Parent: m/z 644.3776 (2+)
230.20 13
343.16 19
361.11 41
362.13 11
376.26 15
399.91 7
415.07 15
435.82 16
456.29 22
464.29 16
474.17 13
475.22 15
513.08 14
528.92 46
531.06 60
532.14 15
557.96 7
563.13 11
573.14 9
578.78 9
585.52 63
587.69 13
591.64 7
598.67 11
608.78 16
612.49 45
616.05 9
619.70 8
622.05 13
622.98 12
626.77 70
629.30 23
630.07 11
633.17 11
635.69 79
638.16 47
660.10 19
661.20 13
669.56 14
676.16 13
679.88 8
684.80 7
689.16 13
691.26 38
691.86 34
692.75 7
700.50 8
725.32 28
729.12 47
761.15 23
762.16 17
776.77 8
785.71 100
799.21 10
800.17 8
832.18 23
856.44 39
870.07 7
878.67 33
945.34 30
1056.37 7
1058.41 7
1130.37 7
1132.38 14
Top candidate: (+229.16)-LLGVLMPC(+57.02)R [almost certain]
PTMs: a TMT 6/10/11-plex tag on the N-terminus and carbamidomethylation on C8 | Formula: C54[13C]4H103N14[15N]O13S2 | Calculated mass: 1286.7406 Da | Share of listed intensity explained: 24% | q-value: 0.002 | Neutral mass: 1286.741 Da | Residues whose order the peaks leave open: P7-R9
Labelled peaks: 635.69 (precursor-18(2+)), 612.49 (b4), 856.44 (b6), 945.34 (y8), 725.32 (b5), 832.18 (y7), 456.29 (b2), 343.16 (b1), 415.07 (y3-17), 513.08 (b3), 676.16 (y5), 563.13 (y4)

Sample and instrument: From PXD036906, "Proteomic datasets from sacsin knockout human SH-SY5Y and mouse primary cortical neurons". Species of origin: Mus musculus. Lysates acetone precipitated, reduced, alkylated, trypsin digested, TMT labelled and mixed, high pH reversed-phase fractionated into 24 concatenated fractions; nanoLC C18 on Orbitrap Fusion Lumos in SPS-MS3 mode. The peptides come from proteins digested with trypsin. Acquired with CID fragmentation. Low-resolution MS/MS; allow 0.5 m/z on fragment masses.